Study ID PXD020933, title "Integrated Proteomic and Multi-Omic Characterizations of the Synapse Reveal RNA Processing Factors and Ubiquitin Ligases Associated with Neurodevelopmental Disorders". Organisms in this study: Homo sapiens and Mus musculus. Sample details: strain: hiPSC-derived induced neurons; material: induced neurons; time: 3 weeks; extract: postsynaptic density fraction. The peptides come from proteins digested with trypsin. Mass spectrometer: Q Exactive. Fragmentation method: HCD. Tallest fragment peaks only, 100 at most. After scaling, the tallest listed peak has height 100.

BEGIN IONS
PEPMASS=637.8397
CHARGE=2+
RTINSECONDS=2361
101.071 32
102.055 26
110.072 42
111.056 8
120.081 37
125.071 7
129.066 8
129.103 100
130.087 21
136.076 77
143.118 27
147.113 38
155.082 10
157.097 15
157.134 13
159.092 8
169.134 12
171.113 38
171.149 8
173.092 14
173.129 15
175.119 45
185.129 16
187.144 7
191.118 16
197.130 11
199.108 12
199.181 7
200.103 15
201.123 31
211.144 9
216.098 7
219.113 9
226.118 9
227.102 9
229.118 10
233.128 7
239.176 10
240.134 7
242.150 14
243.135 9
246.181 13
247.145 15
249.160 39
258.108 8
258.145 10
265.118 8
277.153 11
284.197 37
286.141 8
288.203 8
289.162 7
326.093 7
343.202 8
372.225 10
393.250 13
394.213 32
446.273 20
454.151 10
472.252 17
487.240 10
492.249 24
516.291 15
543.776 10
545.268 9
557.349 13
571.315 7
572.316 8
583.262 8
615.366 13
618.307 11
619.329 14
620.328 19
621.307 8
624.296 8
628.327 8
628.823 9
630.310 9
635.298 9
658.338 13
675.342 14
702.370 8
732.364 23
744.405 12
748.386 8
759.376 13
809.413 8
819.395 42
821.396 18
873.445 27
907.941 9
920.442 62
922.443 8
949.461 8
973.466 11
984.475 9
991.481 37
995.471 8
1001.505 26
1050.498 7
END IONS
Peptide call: GLLATSGNDGTIR
Conf.: 0.99
Other candidates: nothing close
Elemental formula: C52H91N17O20; Calculated mass: 1273.6626 Da; Neutral mass: 1273.665 Da
Peak identities: a2 = 143.118, b2 = 171.113, y1 = 175.119, b3 = 284.197, y2 = 288.203, y3-NH3 = 372.225, y4 = 446.273, y10-H2O++ = 487.240, y11-H2O++ = 543.776, y6 = 675.342, y7 = 732.364, y8 = 819.395, y9 = 920.442, y10-H2O = 973.466, y10 = 991.481